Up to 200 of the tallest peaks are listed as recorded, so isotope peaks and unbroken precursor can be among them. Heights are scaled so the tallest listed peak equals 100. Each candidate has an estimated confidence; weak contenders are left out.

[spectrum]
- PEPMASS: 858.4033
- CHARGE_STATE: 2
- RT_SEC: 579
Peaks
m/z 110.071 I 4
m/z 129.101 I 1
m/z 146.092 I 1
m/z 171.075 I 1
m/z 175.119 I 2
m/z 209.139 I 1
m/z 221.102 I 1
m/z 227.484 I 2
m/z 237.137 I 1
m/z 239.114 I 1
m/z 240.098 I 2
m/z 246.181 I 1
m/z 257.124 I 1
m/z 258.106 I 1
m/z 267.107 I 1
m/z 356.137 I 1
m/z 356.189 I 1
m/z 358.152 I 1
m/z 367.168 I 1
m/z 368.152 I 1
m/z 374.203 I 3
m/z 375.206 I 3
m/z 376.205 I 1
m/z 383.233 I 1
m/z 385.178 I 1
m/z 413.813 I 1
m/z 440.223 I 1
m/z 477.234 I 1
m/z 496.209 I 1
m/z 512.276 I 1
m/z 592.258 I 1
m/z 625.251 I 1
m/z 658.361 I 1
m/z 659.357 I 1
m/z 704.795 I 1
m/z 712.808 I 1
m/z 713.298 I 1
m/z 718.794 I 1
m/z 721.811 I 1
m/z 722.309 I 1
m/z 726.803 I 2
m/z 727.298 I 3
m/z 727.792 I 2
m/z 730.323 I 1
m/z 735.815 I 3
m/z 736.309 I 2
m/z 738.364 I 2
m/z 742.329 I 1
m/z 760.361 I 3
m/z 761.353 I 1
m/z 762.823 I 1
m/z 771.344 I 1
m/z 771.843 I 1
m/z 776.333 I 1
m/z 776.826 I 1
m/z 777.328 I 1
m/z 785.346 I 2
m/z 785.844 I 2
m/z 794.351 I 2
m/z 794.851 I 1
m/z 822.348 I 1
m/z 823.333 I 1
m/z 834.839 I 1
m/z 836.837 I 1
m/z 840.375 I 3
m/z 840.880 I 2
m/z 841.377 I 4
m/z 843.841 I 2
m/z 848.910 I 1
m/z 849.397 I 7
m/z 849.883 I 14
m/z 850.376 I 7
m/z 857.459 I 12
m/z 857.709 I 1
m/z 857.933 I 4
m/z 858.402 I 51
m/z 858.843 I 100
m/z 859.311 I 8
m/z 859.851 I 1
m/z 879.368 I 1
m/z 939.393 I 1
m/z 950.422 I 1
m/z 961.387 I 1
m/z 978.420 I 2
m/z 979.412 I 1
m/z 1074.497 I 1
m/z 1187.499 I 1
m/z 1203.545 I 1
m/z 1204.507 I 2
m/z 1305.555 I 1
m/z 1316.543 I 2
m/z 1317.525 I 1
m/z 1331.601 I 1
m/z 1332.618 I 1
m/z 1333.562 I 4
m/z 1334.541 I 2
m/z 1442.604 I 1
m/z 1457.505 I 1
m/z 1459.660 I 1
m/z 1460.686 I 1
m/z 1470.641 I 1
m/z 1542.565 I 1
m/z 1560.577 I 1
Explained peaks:
246.18,y2 +VK
383.23,y3 +H
512.28,y4 +E
738.36,y6 +PE
1203.55,y10
1331.60,y11 +Q
1459.66,y12 +Q
730.32,y12 2+
794.35,y13 2+ +Q
257.12,b2 +QQ
385.18,b3 +Q
879.37,b7
978.42,b8 +V
1204.51,b10 +PE
1333.56,b11 +E
1470.64,b12 +H
735.82,b12 2+
785.35,b13 2+ +V
129.10,y1-H2O
721.81,y12-NH3 2+
239.11,b2-H2O
240.10,b2-NH3
367.17,b3-H2O
368.15,b3-NH3
496.21,b4-NH3
961.39,b8-NH3
1187.50,b10-NH3
1316.54,b11-NH3
726.80,b12-H2O 2+
727.30,b12-NH3 2+
776.33,b13-H2O 2+
776.83,b13-NH3 2+
950.42,a8
1305.56,a11
849.40,parent-H2O 2+
849.88,parent-NH3 2+
267.11,int(EH)
110.07,imm(H)
722.31,y12-NH3 2+ M+1
777.33,b13-NH3 2+ M+1
785.84,b13 2+ M+1
794.85,y13 2+ M+1
Match: QQQQESQVPEEHVK with a sodium ion in place of a proton (+21.982 Da) (unlocalised), probability 90%
Organism: Bos taurus

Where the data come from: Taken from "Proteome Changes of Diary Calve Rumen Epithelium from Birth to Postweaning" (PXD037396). The sample under study is from Bos taurus. Sample details: strain: Holstein; material: rumen epithelium. Proteolysis: trypsin. The spectra come from Q Exactive HF, and fragmentation was by HCD.